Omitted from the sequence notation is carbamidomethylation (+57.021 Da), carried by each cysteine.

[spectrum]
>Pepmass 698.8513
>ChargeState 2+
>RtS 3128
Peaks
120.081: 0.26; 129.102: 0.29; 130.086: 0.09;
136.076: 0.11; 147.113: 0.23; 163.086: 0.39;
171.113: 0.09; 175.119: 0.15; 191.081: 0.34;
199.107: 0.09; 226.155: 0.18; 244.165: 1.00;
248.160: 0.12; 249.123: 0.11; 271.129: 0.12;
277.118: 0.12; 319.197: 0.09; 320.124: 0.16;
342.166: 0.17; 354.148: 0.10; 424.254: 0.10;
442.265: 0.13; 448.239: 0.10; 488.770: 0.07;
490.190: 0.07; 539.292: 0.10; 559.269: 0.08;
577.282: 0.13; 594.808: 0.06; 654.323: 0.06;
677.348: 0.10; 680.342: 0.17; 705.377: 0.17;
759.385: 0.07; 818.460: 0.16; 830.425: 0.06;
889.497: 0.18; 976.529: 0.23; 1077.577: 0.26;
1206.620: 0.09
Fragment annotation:
y1 +K 147.113
y2 +T 248.160
y3 +A 319.197
y4 +E 448.239
y5 +E 577.282
y6 +K 705.377
y7 +L 818.460
y8 +A 889.497
y9 +S 976.529
y9++ 488.770
y10 +T 1077.577
y10++ 539.292
y11 +E 1206.620
b1 +(carb)-F 191.081
b2 +E 320.124
y1-H2O 129.102
y1-NH3 130.086
y5-H2O 559.269
y11-H2O++ 594.808
b4-H2O 490.190
a1 163.086
int ALKE 442.265
imm. F 120.081
Shortlist:
* (carb)-FETSALKEEATK (secure)
Molecular formula: C60H97N15O23 | Error: -0.1 ppm | Explained intensity: 58% | Protein: Microtubule-associated protein 2 (MAP2, P11137) | Position in protein: 573-584 | Protein's organism: Homo sapiens

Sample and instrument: The material is from Homo sapiens. The sample: clinical group: histologically normal; time: adult; material: frontal cortex; extract: basic reversed-phase peptide fractionation; method: basic reversed-phase fractionation, LTQ Orbitrap Elite; fraction: 11. Acquired with HCD fragmentation.